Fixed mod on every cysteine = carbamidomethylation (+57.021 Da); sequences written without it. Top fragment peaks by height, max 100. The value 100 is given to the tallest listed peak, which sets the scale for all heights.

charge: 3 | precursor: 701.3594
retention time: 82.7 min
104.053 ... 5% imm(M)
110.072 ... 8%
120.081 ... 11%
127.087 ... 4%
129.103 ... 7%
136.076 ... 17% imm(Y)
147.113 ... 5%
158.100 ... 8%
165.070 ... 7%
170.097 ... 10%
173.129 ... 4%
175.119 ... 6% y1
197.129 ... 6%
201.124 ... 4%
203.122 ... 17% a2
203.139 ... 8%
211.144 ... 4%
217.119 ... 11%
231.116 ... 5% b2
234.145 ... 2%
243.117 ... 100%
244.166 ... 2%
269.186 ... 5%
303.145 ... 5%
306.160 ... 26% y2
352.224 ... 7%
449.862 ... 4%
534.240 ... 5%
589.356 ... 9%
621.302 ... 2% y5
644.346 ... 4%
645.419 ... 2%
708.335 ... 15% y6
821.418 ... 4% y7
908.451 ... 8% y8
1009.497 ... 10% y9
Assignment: MVETTAYALLTSLSLSDMR
Match confidence: strong
Chemical formula: C90H152N22O31S2; Calculated mass: 2101.0435 Da; Mass error: +6.1 ppm; Matched intensity: 32%; Bond coverage: 8 of 18; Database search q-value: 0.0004; Organism: Equus caballus

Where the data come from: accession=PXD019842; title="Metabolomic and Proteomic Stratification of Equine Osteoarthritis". Sample from Equus caballus. Sample details: material: synovial fluid; extract: ProteoMiner depleted. The digestion used trypsin. The data come from Q Exactive.